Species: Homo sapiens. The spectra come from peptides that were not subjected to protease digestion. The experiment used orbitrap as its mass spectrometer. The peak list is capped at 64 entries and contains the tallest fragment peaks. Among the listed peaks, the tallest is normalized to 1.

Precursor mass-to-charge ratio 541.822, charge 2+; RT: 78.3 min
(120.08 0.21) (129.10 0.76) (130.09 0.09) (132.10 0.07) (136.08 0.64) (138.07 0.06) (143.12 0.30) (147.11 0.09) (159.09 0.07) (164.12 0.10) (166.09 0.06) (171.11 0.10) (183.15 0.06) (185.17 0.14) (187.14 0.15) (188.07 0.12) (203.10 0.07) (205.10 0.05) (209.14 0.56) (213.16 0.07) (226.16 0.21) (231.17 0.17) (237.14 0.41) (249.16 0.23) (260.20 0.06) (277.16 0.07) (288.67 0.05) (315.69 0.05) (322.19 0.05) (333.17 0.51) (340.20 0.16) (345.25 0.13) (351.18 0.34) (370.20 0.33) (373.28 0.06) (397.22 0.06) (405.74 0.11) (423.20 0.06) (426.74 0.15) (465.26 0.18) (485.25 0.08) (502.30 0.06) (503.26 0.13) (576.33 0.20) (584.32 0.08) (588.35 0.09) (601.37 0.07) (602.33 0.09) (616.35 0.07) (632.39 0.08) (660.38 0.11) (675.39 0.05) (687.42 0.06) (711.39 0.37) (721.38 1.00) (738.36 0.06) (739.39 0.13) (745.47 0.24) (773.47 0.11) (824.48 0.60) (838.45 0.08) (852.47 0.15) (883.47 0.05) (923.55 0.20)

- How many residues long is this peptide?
  Peptide length = 9 residues.

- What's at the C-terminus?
  Leucine or isoleucine, L/I.

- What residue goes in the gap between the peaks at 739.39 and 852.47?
  Observed difference: 113.08. Matching residue: leucine or isoleucine (L/I). Residue mass: 113.08.

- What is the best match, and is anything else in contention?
  HVNPKYIVL, very high

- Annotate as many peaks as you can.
  132.10 is y1 | 136.08 is Imm-Y | 209.14 is a2 | 213.16 is y2-H2O | 226.16 is int(PK) | 231.17 is y2 | 237.14 is b2 | 249.16 is int(YI-CO) | 277.16 is int(YI) | 288.67 is b5++ | 333.17 is b3-H2O | 340.20 is int(NPK) | 351.18 is b3 | 370.20 is b6++ | 426.74 is b7++ | 502.30 is int(PKYI) | 503.26 is int(NPKY) | 576.33 is b5 | 601.37 is int(PKYIV) | 711.39 is a6 | 721.38 is b6-H2O | 739.39 is b6 | 824.48 is a7 | 852.47 is b7

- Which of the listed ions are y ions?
  y1 and y2.